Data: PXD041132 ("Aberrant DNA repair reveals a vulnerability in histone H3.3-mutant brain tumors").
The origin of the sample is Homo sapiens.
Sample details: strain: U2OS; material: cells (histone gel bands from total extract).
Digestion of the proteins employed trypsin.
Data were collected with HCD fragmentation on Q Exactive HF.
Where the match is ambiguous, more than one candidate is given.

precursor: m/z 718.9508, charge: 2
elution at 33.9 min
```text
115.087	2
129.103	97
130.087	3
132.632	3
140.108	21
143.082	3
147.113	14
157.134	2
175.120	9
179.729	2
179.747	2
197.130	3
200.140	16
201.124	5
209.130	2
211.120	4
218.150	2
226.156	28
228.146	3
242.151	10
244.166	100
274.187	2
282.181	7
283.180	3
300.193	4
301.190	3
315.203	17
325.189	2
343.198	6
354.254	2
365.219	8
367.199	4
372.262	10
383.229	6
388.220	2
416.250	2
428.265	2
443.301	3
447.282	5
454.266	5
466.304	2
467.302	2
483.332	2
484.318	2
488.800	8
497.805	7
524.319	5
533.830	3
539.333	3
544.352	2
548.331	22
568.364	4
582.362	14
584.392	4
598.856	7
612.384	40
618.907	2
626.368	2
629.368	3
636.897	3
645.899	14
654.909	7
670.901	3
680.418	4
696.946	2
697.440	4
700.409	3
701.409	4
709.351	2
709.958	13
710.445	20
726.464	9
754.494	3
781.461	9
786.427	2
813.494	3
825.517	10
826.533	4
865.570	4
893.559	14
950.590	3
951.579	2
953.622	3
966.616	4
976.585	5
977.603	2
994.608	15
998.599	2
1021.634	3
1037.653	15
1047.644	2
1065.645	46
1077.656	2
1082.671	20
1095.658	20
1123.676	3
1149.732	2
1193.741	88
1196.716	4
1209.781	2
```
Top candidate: ARVTK[Propionyl]PK[Propionyl]TAKPK [90%]
Modifications: propionylation on K5 and propionylation on K7; Bond coverage: 8 of 11; Protein's organism: Homo sapiens; Neutral mass: 1435.887 Da
What each peak is: 129.103 is y1-H2O | 130.087 is y1-NH3 | 147.113 is y1 | 200.140 is internal-AK | 201.124 is internal-VT | 211.120 is b2-NH3 | 226.156 is y2-H2O | 228.146 is b2 | 244.166 is y2 | 282.181 is internal-K[Propionyl]P | 283.180 is internal-TAK-H2O | 301.190 is internal-TAK | 354.254 is y3-H2O | 365.219 is internal-TK[Propionyl]P-H2O | 372.262 is y3 | 383.229 is internal-TK[Propionyl]P | 428.265 is b4 | 443.301 is y4 | 447.282 is b7++ | 454.266 is internal-PK[Propionyl]TA | 466.304 is internal-K[Propionyl]PK[Propionyl] | 488.800 is b8-H2O++ | 497.805 is b8++ | 524.319 is b9-H2O++ | 544.352 is y5 | 582.362 is internal-PK[Propionyl]TAK | 584.392 is a5 | 612.384 is b5 | 636.897 is b11-H2O++ | 645.899 is b11++ | 709.958 is p-H2O++ | 710.445 is p-NH3++ | 825.517 is y7 | 865.570 is a7 | 893.559 is b7 | 966.616 is a8 | 976.585 is b8-H2O | 994.608 is b8 | 1037.653 is a9 | 1047.644 is b9-H2O | 1065.645 is b9 | 1193.741 is b10